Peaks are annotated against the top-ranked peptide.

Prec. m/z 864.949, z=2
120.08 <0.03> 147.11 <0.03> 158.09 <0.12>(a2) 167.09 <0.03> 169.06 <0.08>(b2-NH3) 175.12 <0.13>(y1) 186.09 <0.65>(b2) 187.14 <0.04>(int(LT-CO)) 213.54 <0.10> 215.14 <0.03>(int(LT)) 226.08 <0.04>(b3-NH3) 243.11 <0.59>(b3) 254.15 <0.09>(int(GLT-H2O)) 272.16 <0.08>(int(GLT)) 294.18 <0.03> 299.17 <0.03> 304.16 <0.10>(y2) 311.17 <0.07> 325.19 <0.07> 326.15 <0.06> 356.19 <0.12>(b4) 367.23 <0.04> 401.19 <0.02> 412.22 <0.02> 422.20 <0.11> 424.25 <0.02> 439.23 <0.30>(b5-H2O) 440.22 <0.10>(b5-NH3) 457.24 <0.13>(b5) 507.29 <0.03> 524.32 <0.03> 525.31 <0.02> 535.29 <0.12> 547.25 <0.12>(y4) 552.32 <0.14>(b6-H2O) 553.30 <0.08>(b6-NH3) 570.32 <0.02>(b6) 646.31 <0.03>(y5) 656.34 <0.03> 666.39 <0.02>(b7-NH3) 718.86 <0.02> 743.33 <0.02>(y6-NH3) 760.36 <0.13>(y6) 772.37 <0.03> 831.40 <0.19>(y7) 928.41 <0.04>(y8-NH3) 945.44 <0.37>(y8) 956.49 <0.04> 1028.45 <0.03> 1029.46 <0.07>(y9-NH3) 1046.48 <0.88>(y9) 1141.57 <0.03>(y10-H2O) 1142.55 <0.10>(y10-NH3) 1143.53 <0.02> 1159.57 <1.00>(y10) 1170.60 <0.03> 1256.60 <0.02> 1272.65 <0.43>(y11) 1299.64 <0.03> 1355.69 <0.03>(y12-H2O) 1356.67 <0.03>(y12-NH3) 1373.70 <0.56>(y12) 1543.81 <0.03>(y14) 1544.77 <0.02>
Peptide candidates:
1. NAGLTILTNANVNEER, 99%
Modifications: none; Calculated monoisotopic mass: 1727.8802 Da; Matched intensity: 86%; Bond coverage: 13 of 15; Residues whose order the peaks leave open: N1-A2, N13-E14

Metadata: Organism(s): Dreissena polymorpha. Peptides were produced with trypsin as the protease. Instrument for these spectra: Q Exactive HF.